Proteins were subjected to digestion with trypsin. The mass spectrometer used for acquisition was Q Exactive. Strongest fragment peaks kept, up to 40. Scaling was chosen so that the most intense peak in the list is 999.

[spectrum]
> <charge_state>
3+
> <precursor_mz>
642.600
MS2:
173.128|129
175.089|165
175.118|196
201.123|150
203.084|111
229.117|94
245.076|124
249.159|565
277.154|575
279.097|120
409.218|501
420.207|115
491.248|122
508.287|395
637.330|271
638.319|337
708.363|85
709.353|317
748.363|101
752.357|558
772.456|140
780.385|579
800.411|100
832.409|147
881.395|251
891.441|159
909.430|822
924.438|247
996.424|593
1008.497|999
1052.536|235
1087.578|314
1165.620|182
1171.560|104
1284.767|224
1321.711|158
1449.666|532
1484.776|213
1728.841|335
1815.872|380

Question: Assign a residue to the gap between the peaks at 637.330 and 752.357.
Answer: The distance between the peaks is 115.027, which fits the residue mass of aspartate (D), 115.027.

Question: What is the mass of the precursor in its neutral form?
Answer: The calculation (m/z − 1.00728) × 3 returns 1924.778 Da.

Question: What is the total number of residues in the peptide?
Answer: 16 residues.

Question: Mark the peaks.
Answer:
mz,ion
175.118,y1
409.218,y3
508.287,y4
637.330,y5
752.357,y6
881.395,y7
996.424,y8
203.084,b2
175.089,a2

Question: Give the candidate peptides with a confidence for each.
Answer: AMYDYSAQDEDEVSFR, confident, 99%